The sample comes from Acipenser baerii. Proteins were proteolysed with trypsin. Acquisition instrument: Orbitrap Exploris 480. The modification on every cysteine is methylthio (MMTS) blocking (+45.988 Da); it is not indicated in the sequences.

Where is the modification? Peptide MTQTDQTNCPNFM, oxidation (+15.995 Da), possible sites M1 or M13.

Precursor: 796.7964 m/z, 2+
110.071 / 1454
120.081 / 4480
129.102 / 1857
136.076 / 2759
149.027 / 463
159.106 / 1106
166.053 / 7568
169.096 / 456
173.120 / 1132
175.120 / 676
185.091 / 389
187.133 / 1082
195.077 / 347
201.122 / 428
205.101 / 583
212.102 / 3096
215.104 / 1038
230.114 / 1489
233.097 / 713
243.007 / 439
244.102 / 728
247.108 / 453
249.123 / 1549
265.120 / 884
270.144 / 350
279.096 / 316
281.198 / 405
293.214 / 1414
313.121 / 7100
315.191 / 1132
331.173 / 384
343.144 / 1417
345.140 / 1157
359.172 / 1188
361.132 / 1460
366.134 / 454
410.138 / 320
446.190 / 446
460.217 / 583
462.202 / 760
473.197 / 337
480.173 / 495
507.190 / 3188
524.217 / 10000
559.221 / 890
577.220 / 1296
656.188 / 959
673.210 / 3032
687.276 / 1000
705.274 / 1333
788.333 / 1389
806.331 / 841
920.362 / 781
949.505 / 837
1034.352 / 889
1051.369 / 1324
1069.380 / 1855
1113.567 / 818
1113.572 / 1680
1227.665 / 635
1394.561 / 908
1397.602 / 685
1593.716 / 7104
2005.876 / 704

The ion evidence from y1 at 166.053, y2 at 313.121 and y4 at 524.217 matches a modified M13 and not a modification on M1. The answer is M13, corresponding to MTQTDQTNCPNFM(ox).

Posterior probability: 99%
Peak labels: imm(F) (120.081), y1 (166.053), a2 (205.101), internal PN (212.102), internal TQ (230.114), b2 (233.097), y2-CH4SO (249.123), y2 (313.121), b3-H2O (343.144), internal QTD (345.140), internal PNF (359.172), y3-NH3 (410.138), internal TQTD (446.190), y4-CH4SO (460.217), b4 (462.202), internal QTDQ (473.197), y4-NH3 (507.190), y4 (524.217), b5-H2O (559.221), b5 (577.220), y5-NH3 (656.188), y5 (673.210), b6-H2O (687.276), b6 (705.274), b7-H2O (788.333), b7 (806.331), b8 (920.362), b9-H2O (1051.369), b9 (1069.380)